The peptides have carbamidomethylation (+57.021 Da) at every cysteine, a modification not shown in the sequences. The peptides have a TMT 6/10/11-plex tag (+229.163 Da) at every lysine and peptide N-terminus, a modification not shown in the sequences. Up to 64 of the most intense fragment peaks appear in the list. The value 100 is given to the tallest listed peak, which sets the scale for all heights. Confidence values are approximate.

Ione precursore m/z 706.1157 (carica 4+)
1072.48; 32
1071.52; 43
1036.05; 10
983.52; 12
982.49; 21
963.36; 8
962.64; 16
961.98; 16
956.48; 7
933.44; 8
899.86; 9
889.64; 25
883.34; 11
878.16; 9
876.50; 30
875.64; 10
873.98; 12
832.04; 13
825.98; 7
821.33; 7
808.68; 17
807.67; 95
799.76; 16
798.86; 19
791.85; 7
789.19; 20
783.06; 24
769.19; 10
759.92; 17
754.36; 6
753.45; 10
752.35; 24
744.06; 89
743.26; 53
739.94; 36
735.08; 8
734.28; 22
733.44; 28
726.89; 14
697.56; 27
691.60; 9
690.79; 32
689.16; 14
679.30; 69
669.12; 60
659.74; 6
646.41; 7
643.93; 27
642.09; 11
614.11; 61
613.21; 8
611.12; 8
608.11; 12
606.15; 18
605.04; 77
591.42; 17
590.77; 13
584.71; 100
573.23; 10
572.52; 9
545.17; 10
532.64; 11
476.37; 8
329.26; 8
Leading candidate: VFEFFGDHQEAFRPGAIVSPWR
Est. probability: 0.99
Formula: C131[13C]4H190N33[15N]O33 | Monoisotopic mass: 2820.4339 Da | Mass error: -0.1 ppm | Cleavages seen: 14 of 21 | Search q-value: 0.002 | Source protein: Natural cytotoxicity triggering receptor 3 ligand 1 (NCR3LG1, Q68D85) | Residues: 78-99 | Taxon: Homo sapiens | Neutral mass: 2820.434 Da
Ion assignments:
1072.48; 32 "b7 M+1"
1071.52; 43 "b7"
1036.05; 10 "?"
983.52; 12 "y9 M+1"
982.49; 21 "y9"
963.36; 8 "?"
962.64; 16 "?"
961.98; 16 "y17++"
956.48; 7 "b6"
933.44; 8 "y16++"
899.86; 9 "?"
889.64; 25 "?"
883.34; 11 "?"
878.16; 9 "?"
876.50; 30 "?"
875.64; 10 "?"
873.98; 12 "?"
832.04; 13 "?"
825.98; 7 "?"
821.33; 7 "b20+++"
808.68; 17 "?"
807.67; 95 "y14++"
799.76; 16 "?"
798.86; 19 "?"
791.85; 7 "?"
789.19; 20 "?"
783.06; 24 "?"
769.19; 10 "?"
759.92; 17 "b11-H2O++ or b18+++"
754.36; 6 "?"
753.45; 10 "b4 M+1"
752.35; 24 "b4"
744.06; 89 "?"
743.26; 53 "y13++"
739.94; 36 "y19+++"
735.08; 8 "?"
734.28; 22 "?"
733.44; 28 "b10++"
726.89; 14 "?"
697.56; 27 "?"
691.60; 9 "?"
690.79; 32 "y18+++"
689.16; 14 "?"
679.30; 69 "y12++"
669.12; 60 "b9++"
659.74; 6 "?"
646.41; 7 "b14+++"
643.93; 27 "?"
642.09; 11 "?"
614.11; 61 "b13+++"
613.21; 8 "?"
611.12; 8 "?"
608.11; 12 "?"
606.15; 18 "?"
605.04; 77 "b8++"
591.42; 17 "?"
590.77; 13 "?"
584.71; 100 "?"
573.23; 10 "?"
572.52; 9 "?"
545.17; 10 "y4"
532.64; 11 "?"
476.37; 8 "b2"
329.26; 8 "b1"

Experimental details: The sample originates from Homo sapiens. Recorded for this sample: material: cells (streptavidin-enriched proximity-labeled proteins); genotype: doxycycline-inducible AT1R-APEX overexpression; extract: biotin-streptavidin enrichment; method: TMT multiplexed labeling, Orbitrap. Proteins were proteolysed with trypsin. Fragmentation type: CID. Fragment masses are of low resolution, good to about 0.5 m/z.